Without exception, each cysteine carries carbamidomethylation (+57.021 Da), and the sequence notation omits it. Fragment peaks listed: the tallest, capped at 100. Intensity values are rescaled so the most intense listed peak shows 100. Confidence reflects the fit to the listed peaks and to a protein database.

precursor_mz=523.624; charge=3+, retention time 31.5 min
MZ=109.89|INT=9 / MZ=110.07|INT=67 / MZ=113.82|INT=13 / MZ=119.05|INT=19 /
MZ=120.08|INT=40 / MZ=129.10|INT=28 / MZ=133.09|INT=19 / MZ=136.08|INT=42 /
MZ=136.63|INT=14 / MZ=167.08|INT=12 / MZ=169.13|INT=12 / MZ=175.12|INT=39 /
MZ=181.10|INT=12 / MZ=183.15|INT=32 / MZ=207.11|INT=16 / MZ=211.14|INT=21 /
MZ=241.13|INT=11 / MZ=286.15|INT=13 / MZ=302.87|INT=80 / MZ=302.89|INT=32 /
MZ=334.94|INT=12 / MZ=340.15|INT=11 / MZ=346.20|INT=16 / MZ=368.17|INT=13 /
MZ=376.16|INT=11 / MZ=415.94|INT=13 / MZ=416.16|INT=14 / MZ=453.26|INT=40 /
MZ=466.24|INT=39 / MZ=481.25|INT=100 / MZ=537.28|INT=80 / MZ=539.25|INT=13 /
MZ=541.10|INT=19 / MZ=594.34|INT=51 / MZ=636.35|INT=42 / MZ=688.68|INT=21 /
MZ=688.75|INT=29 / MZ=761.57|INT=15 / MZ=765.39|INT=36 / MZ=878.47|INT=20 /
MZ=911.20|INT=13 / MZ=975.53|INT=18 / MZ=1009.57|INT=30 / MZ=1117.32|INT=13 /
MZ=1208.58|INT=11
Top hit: (+26)-LGFHLPLEVAYQR (85%)
Mods: an acetaldehyde adduct on the N-terminus; Theoretical neutral mass: 1567.8511 Da; Share of listed intensity explained: 59%; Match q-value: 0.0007; Taxon: Mus musculus; Neutral mass: 1567.850 Da
Peak assignments: {"110.07": "Imm-H", "120.08": "Imm-F", "136.08": "Imm-Y", "169.13": "a_2", "175.12": "y_1", "183.15": "int(LP-CO)", "211.14": "int(LP)", "241.13": "b_4^2+", "286.15": "y_2-NH3", "346.20": "b_6^2+", "453.26": "a_4", "466.24": "y_3", "481.25": "b_4", "537.28": "y_4", "594.34": "b_5", "636.35": "y_5", "765.39": "y_6", "878.47": "y_7", "975.53": "y_8"}

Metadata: Species: Mus musculus. Experimental condition: genotype: wild type; treatment: anti-MCCA antibody pull-down. Protease: trypsin. Fragmentation was carried out by HCD, with Q Exactive as the instrument.